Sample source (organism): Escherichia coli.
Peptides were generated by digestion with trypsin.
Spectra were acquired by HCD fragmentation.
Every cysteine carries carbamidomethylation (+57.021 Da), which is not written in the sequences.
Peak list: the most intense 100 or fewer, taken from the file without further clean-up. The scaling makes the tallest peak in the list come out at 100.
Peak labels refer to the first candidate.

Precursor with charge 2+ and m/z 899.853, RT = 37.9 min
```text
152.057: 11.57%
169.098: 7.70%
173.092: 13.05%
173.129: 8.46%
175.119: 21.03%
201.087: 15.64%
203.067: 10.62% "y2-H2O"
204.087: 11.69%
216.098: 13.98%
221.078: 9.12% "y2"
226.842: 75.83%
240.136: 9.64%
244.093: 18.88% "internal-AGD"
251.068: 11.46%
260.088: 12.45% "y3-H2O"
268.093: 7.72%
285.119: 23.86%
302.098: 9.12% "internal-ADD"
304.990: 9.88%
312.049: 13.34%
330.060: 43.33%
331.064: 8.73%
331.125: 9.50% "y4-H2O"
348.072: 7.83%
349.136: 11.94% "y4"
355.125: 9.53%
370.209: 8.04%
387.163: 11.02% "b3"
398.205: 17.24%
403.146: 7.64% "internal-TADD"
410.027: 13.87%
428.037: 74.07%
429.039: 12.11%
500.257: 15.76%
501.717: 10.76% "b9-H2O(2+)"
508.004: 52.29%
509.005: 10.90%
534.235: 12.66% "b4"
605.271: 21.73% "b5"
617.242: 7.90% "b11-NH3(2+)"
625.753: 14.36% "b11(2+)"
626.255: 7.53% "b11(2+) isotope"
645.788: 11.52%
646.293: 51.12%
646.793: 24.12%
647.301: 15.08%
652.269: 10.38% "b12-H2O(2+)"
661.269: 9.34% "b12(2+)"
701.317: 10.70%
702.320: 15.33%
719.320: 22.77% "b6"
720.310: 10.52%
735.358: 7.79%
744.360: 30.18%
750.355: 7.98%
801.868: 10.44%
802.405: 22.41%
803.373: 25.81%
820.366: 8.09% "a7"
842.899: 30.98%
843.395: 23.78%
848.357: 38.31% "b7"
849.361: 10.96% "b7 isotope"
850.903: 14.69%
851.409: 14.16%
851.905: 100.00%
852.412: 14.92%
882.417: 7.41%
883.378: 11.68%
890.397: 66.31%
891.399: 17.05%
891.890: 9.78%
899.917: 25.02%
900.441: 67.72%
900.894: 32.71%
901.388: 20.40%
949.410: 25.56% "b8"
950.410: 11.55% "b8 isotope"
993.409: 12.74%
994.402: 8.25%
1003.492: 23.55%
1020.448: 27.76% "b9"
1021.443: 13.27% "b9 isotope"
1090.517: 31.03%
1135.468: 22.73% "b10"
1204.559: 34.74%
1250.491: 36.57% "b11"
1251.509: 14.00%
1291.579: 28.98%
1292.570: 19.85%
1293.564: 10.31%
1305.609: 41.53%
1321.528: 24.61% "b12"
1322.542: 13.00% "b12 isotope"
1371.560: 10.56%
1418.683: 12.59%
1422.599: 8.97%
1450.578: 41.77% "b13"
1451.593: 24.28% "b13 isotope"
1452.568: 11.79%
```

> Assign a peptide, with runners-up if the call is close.
RDDFANETADDAEAGDS - secure

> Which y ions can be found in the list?
y2 and y4.

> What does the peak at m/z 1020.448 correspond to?
The identity of the m/z 1020.448 peak is b9: the first 9 residues (RDDFANETA), charge 1+.

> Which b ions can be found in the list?
b3, b4, b5, b6, b7, b8, b9, b10, b11, b12 and b13.